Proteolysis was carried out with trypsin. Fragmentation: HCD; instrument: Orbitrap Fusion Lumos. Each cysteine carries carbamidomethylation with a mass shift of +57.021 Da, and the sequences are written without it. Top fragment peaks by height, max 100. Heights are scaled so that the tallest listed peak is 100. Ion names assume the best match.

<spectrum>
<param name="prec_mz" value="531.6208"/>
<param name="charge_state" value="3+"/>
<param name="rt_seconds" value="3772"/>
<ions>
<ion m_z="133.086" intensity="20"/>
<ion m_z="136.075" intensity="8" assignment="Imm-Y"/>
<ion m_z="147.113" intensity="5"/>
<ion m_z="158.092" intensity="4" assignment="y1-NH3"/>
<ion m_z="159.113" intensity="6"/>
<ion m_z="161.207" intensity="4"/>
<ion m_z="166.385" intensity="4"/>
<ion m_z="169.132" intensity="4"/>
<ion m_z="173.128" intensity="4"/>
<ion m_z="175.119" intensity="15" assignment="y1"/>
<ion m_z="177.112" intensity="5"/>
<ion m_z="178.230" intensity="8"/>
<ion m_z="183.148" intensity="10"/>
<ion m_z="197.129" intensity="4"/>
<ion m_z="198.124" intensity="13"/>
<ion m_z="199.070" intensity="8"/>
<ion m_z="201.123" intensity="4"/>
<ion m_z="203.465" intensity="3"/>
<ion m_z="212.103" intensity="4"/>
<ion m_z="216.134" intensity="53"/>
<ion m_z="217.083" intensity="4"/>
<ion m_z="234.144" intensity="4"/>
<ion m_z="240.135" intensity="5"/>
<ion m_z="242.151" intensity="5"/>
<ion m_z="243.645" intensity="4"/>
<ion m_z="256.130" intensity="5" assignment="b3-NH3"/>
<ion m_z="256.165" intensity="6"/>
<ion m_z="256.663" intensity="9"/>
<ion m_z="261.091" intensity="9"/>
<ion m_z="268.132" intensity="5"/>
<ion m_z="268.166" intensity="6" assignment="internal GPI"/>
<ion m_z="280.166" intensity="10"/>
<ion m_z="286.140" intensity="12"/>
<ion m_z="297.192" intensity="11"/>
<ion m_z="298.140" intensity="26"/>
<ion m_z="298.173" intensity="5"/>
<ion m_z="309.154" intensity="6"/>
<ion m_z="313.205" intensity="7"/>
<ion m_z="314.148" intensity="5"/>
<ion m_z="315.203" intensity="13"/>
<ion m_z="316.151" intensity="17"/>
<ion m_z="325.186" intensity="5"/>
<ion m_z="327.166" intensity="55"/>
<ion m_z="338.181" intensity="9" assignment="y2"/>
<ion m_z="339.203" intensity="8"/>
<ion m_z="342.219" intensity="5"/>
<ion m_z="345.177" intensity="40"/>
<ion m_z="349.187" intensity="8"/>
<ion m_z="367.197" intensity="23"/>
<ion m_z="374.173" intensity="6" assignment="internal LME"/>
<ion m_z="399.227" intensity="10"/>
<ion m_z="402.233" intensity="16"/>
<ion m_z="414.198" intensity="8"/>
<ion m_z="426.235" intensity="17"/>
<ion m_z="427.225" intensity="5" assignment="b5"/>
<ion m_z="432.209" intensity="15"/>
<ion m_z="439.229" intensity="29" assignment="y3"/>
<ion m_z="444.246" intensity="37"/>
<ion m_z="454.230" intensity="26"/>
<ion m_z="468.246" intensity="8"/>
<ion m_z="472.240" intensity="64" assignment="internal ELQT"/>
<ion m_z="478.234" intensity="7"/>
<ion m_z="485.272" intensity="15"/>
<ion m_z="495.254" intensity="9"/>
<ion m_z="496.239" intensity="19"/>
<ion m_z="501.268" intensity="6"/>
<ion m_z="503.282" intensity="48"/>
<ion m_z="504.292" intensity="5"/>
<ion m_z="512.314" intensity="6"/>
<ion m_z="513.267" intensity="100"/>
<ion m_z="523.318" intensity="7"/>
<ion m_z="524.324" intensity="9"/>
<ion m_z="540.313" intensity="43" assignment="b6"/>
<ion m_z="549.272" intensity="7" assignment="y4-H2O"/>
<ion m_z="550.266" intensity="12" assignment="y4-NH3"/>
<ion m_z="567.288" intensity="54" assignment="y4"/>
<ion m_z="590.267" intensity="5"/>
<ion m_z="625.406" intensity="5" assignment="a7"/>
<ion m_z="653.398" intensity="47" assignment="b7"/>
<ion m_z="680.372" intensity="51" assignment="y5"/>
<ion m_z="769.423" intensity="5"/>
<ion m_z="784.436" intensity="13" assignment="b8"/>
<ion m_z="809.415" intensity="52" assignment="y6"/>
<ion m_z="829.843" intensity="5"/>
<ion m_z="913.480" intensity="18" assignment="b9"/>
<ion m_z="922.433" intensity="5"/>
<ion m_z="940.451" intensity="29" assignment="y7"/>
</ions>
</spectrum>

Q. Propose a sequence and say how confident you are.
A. SGKGPILMELQTYR [almost certain, 99%]

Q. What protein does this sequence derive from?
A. Pyruvate dehydrogenase E1 component subunit alpha, somatic form, mitochondrial (Pdha1, P35486), residues 275 to 288.

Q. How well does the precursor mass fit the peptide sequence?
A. The error is +0.9 ppm, given a calculated m/z of 531.6203.

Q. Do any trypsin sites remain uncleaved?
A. 1 in total, after K3.